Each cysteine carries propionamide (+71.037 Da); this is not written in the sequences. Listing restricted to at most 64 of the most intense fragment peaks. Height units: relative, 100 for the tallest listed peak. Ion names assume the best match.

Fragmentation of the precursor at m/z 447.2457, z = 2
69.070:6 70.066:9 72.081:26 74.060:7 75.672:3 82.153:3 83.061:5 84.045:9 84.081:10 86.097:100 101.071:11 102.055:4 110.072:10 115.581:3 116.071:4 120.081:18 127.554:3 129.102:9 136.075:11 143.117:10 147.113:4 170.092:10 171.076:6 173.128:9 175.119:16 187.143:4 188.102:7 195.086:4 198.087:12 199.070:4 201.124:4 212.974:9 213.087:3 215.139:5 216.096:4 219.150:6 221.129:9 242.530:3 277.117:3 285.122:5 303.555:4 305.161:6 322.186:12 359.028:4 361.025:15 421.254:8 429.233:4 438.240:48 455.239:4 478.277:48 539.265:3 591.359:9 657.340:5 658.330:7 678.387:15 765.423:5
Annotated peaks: 72.08 (immonium V), 84.05 (immonium Q-17), 86.10 (immonium L/I), 101.07 (a1), 120.08 (immonium F), 173.13 (int. SL-28), 175.12 (y1), 188.10 (a2), 198.09 (b2-18), 199.07 (b2-17), 201.12 (int. SL), 216.10 (b2), 305.16 (y2-17), 322.19 (y2), 421.25 (y3), 438.24 (prec-18(2+)), 478.28 (y4), 591.36 (y5), 678.39 (y6), 765.42 (y7)
Proposed sequence: QSSLGVFR
Match probability: 99%
Alternative assignments: none
Formula: C39H64N12O12 | Calculated monoisotopic mass: 892.4767 Da | Mass error: +0.2 ppm | Share of listed intensity explained: 63% | Bonds covered: 7 of 7 | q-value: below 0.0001 | Protein match: Small ribosomal subunit protein mS29 (DAP3, P82922) | Protein positions: 249-256 | Species: Bos taurus | Neutral mass: 892.477 Da

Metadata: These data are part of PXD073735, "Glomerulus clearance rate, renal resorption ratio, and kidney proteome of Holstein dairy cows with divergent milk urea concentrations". Sample species: Bos taurus. Sample details: strain: German Holstein; material: kidney cortex and medulla; medium: total mixed ration, 15% crude protein. Proteins were subjected to digestion with trypsin. The mass spectrometer was Q Exactive HF.